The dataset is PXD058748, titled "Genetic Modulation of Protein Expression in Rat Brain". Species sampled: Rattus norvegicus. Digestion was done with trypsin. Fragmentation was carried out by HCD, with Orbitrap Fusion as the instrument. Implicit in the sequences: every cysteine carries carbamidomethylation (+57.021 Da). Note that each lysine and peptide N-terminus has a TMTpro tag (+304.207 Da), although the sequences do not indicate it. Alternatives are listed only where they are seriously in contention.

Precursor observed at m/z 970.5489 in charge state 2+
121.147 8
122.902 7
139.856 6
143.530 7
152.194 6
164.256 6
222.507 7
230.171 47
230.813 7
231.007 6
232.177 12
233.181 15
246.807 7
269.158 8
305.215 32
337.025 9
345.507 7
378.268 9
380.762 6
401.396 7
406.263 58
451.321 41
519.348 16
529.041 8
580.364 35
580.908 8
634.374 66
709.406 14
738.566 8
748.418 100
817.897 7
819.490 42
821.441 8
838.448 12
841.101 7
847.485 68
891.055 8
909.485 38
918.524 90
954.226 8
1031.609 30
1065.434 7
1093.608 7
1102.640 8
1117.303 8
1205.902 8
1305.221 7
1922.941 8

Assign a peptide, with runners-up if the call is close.
1. TLDNVAIAEEEK	99%

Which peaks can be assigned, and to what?
b4 at 748.418 | b6 at 918.524 | b5 at 847.485 | b3 at 634.374 | b1 at 406.263 | a5 at 819.490 | y1 at 451.321 | y5 at 909.485 | y2 at 580.364 | tag ion at 305.215 | b7 at 1031.609 | b2 at 519.348 | y3 at 709.406 | y4 at 838.448 | a1 at 378.268 | b8 at 1102.640 | y7 at 1093.608

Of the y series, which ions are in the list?
y1, y2, y3, y4, y5 and y7.